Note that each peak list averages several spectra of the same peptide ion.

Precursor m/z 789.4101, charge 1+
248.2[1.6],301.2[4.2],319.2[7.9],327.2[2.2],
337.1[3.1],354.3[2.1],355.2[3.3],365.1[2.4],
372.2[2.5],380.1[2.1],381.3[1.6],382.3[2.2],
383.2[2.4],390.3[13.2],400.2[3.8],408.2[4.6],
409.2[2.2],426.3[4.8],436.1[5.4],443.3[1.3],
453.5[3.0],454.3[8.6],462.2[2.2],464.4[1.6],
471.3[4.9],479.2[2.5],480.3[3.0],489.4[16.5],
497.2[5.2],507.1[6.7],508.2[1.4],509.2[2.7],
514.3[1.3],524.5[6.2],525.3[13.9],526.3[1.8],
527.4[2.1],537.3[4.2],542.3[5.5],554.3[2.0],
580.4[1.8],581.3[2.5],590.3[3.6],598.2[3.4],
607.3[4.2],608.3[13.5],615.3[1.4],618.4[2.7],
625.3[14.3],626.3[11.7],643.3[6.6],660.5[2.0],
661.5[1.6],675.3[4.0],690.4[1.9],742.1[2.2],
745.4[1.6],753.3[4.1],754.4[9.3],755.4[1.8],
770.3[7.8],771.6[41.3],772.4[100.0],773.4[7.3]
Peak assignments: 390.3 [y4], 489.4 [y5], 454.3 [b5-NH3], 525.3 [b6-NH3], 625.3 [b7-H2O], 771.6 [precursor-H2O], 772.4 [precursor-NH3], 526.3 [b6-NH3 iso1]
What it could be:
* NGEVAATK 0.99
Modifications: none; Calculated mass: 788.4028 Da; Explained intensity: 50%; Bonds covered: 2 of 7; Species: Escherichia coli; Order not fixed by the main ion series: N1-E3, A5-K8

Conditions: Sample: Escherichia coli. Note that fragmentation was by CID. MS2 resolution: low (0.5 m/z tolerance).